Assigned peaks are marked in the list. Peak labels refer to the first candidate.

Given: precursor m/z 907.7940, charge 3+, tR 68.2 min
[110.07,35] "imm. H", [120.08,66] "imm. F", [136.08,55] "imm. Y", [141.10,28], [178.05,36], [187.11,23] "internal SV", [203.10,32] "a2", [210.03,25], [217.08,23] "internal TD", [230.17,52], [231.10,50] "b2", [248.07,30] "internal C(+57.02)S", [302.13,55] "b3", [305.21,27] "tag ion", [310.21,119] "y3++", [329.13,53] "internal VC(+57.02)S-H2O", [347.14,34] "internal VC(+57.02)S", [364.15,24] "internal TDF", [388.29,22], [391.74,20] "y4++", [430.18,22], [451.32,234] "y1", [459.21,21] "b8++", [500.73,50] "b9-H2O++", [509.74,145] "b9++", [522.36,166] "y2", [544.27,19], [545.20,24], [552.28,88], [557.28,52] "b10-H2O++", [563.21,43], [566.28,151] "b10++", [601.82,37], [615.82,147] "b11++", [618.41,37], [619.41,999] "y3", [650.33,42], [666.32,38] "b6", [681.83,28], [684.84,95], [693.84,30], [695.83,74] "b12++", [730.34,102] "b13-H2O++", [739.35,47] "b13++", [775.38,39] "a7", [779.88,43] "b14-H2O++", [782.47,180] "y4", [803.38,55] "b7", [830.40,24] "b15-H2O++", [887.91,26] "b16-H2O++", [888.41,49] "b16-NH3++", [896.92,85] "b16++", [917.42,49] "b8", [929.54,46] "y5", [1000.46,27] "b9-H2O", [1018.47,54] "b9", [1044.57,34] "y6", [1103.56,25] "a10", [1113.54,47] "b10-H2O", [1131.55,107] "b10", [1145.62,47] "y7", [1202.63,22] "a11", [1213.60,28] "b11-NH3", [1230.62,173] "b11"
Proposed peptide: TEALNHHNTLVC(+57.02)SVTDFYPAK(+304.21)
Probability: 0.99
Mods: carbamidomethylation on C12 and a TMTpro tag on K21
Precursor mass error: +1.8 ppm
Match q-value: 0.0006

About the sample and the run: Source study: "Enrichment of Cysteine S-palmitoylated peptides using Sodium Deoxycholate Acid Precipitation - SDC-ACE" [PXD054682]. Species listed for the study: Acyrthosiphon pisum and Mus musculus. Carbonate membrane enrichment, NEM blocking of free cysteines, Lys-C/trypsin digestion, TMTpro labelling, SDC acid precipitation, DTT de-palmitoylation and iodoacetamide alkylation, high-pH RP fractionation into 20 fractions; nanoLC C18, Orbitrap Exploris 480, HCD. Sample conditions: material: tissue membrane protein fraction (pooled TMT mix of six tissues); tmt channels: kidney, heart, brain, liver, brown adipose tissue, white adipose tissue (2 replicates each), tissue mixture; extract: SDC-ACE enriched de-palmitoylated peptides; method: TMTpro labelling, high pH RP fractionation, Orbitrap Exploris 480, HCD; fraction: high pH fraction 04. Proteins were digested with trypsin. Fragmentation was carried out by HCD.